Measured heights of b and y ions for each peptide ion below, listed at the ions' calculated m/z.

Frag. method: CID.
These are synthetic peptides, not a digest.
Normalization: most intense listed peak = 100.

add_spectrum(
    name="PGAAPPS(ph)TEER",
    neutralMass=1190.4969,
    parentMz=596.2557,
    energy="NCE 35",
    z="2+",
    data=[(175.119, 6, "y1"), (226.119, 11, "b3"), (297.156, 22, "b4"), (304.162, 17, "y2"), (351.129, 2, "y5^2"), (394.208, 5, "b5"), (399.655, 14, "y6^2"), (433.204, 9, "y3"), (448.181, 9, "y7^2"), (483.700, 5, "y8^2"), (491.261, 3, "b6"), (519.219, 16, "y9^2"), (534.252, 15, "y4"), (547.729, 100, "y10^2"), (658.260, 4, "b7"), (701.250, 6, "y5"), (759.307, 1, "b8"), (798.303, 17, "y6"), (888.350, 20, "b9"), (895.356, 31, "y7"), (966.393, 6, "y8"), (1017.392, 10, "b10"), (1037.430, 3, "y9")]
)

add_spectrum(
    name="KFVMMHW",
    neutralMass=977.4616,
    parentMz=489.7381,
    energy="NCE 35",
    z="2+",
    data=[(205.097, 17, "y1"), (276.171, 7, "b2"), (302.622, 2, "y4^2"), (342.156, 18, "y2"), (375.239, 12, "b3"), (387.693, 18, "b6^2"), (425.691, 2, "y6^2"), (473.197, 15, "y3"), (506.280, 6, "b4"), (604.237, 27, "y4"), (637.320, 21, "b5"), (703.305, 53, "y5"), (774.379, 52, "b6"), (850.374, 100, "y6")]
)

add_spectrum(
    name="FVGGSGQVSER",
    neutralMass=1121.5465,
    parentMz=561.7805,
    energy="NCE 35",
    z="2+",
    data=[(175.119, 1, "y1"), (247.144, 22, "b2"), (304.162, 5, "y2"), (361.187, 2, "b4"), (381.691, 1, "y7^2"), (391.194, 15, "y3"), (438.712, 14, "y9^2"), (448.219, 3, "b5"), (488.246, 9, "y10^2"), (490.262, 8, "y4"), (505.241, 2, "b6"), (618.321, 3, "y5"), (633.299, 2, "b7"), (675.342, 15, "y6"), (732.367, 4, "b8"), (762.374, 8, "y7"), (819.400, 8, "b9"), (876.417, 100, "y9"), (948.442, 1, "b10")]
)

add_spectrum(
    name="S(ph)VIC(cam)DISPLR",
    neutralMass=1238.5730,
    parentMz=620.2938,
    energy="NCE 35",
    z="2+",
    data=[(267.074, 5, "b2"), (288.203, 4, "y2"), (380.158, 23, "b3"), (385.256, 59, "y3"), (430.718, 5, "y7^2"), (472.288, 100, "y4"), (487.260, 23, "y8^2"), (536.795, 4, "y9^2"), (540.189, 13, "b4"), (585.372, 20, "y5"), (655.216, 6, "b5"), (700.399, 22, "y6"), (768.300, 16, "b6"), (855.332, 10, "b7"), (860.429, 48, "y7"), (952.385, 3, "b8"), (973.514, 12, "y8"), (1065.469, 4, "b9")]
)